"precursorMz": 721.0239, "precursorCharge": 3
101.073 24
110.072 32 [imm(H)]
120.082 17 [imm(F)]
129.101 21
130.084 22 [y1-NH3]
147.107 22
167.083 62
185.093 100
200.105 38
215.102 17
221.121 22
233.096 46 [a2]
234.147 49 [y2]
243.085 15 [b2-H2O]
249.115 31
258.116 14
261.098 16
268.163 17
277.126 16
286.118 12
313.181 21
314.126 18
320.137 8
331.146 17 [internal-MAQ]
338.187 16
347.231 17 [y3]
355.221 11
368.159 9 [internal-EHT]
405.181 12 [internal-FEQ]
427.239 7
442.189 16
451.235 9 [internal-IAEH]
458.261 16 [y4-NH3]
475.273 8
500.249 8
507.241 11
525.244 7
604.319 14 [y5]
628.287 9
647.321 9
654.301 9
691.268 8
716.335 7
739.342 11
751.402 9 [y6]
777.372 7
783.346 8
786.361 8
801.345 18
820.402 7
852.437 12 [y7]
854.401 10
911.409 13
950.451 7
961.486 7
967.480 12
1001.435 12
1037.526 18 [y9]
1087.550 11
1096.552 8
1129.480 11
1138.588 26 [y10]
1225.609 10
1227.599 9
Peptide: EMAQLIAEHTGQTFEQISK 90%
PTMs: none
Chemical formula: C93H149N25O32S
Calculated monoisotopic mass: 2160.0521 Da
Explained intensity: 31%
Bonds covered: 7 of 18
Source protein: ATP-dependent Clp protease proteolytic subunit 2 (clpP2, Q8NN01)
Position in protein: 151-169
Precursor neutral mass: 2160.050 Da
Residues the ladder does not order: E1-H9, G11-Q12, E15-Q16, S18-K19

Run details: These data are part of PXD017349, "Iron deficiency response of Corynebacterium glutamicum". The sample was sourced from Corynebacterium glutamicum ATCC 13032. Proteolysis: trypsin. MS/MS acquired on TripleTOF 6600.